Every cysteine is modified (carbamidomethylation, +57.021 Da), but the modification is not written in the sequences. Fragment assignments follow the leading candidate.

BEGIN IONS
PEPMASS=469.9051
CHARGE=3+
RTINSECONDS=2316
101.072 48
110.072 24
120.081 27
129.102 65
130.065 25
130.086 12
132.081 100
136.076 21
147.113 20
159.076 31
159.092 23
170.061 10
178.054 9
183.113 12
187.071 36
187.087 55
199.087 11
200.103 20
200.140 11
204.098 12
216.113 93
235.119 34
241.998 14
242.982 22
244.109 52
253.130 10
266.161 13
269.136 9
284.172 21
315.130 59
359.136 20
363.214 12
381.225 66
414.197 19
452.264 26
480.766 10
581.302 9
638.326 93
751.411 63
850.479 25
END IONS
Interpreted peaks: y(1) +K at 147.113; y(2) +H at 284.172; y(3) +P at 381.225; y(4) +A at 452.264; y(5) +E at 581.302; y(6) +G at 638.326; y(7) +L at 751.411; y(8) +V at 850.479; b(2) +GW at 244.109; b(3) +D at 359.136; y(1)-H2O at 129.102; y(1)-NH3 at 130.086; y(2)-H2O at 266.161; y(3)-H2O at 363.214; y(9)-H2O²⁺ at 480.766; a(2) at 216.113; int(DA-CO) at 159.076; int(DA) at 187.071; int(AQ) at 200.103; int(PH) at 235.119; int(DAQ) at 315.130; int(DAQV) at 414.197; immonium Q at 101.072; immonium H at 110.072; immonium W at 159.092
Top candidate: GWDAQVLGEAPHK - 0.99
Modified residues: none
Theoretical neutral mass: 1406.6943 Da
Mass error: -0.6 ppm

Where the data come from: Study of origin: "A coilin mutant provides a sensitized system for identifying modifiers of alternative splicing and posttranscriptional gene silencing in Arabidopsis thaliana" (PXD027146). Derived from Arabidopsis thaliana. The sample: strain: Col-0; material: seedlings; time: 2 weeks old. Proteolysis: trypsin. The spectra come from Q Exactive, and fragmentation was by HCD.